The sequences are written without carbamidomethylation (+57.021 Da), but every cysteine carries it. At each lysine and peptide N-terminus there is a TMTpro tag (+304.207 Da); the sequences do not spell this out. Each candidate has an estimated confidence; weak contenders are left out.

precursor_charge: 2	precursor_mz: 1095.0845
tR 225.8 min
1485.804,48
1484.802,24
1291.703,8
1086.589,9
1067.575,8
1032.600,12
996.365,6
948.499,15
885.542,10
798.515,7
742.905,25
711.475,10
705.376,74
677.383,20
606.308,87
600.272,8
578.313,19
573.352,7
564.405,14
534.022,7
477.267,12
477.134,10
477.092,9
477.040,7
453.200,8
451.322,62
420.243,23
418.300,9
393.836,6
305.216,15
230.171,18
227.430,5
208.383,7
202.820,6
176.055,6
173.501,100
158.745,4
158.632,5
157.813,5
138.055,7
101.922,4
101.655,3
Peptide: DGEVPPEEFSSFIK
How sure: 99%
Chemical formula: C88[13C]14H155N17[15N]4O31; Calculated monoisotopic mass: 2188.1549 Da; Precursor mass error: -0.2 ppm; Intensity explained: 57%; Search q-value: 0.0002; Source protein: Peptidyl-prolyl cis-trans isomerase FKBP10 (Fkbp10, Q61576); Location: 513-526; Species: Mus musculus
Peaks accounted for:
ion	m/z
y1	451.32
y2	564.41
y3	711.48
y4	798.52
y5	885.54
y6	1032.60
y10	1484.80
y10(2+)	742.91
b1	420.24
b2	477.27
b3	606.31
b4	705.38
a3	578.31
a4	677.38
PPEE internal	453.20
PPEEF internal	600.27
whole tag	305.22

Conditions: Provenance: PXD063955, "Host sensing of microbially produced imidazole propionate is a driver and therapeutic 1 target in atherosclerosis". Taxonomy: Mus musculus. The digesting enzyme was trypsin. Measured on Orbitrap Fusion (HCD).